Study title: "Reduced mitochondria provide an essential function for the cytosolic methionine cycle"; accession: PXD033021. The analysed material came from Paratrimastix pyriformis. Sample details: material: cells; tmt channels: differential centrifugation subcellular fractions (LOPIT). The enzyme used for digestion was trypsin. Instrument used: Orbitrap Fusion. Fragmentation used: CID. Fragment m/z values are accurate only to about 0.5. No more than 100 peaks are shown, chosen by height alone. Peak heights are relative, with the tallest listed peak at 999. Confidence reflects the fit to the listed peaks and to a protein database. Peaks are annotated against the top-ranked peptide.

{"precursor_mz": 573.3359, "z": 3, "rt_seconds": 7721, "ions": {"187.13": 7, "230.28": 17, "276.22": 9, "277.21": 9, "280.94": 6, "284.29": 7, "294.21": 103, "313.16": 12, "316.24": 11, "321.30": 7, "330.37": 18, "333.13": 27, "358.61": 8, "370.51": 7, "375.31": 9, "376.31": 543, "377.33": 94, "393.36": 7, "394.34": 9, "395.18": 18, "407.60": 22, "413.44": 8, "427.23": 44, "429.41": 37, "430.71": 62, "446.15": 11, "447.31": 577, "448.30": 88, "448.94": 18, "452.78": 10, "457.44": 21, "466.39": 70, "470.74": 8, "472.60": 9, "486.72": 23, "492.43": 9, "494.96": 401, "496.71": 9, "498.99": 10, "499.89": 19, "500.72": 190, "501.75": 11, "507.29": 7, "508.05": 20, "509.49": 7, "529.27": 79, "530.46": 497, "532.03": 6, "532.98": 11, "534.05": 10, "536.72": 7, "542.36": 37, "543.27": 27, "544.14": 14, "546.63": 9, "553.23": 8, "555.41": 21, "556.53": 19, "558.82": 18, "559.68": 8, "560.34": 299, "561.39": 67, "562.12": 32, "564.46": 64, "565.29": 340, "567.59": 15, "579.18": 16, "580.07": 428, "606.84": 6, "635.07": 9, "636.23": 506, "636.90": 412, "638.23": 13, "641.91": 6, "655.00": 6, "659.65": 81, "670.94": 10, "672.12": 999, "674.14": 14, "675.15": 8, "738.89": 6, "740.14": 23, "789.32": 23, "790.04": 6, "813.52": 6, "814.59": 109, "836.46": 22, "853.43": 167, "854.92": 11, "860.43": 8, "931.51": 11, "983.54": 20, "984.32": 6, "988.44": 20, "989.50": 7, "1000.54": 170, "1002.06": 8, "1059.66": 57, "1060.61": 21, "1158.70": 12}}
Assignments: 376.31 -> y1 +K[TMT6plex], 447.31 -> y2 +A, 560.34 -> y3 +L, 659.65 -> y4 +V, 789.32 -> b5, 430.71 -> b6^2 +A, 466.39 -> b7^2 +A, 494.96 -> b8^2 +G, 1059.66 -> b9 +A, 530.46 -> b9^2, 580.07 -> b10^2 +V, 672.12 -> b12^2 +LA, 429.41 -> y2-H2O, 636.23 -> b11^2 or y11-H2O^2, 377.33 -> y1 13C, 448.30 -> y2 13C, 561.39 -> y3 13C, 1060.61 -> b9 13C
Sequence: [TMT6plex]-EALMDAAGAVLAK[TMT6plex]
Conf.: very strong
Close rivals: none found
Modified residues: a TMT 6/10/11-plex tag on the N-terminus and a TMT 6/10/11-plex tag on K13; Molecular formula: C70[13C]8H134N16[15N]2O22S; Calculated mass: 1716.9850 Da; Mass error: +0.5 ppm; Backbone bonds with an ion: 8 of 12; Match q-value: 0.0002; From protein: Uncharacterized protein (PAPYR_1802, A0ABQ8US66); Taxon: Paratrimastix pyriformis; Order not shown by the fragments: E1-D5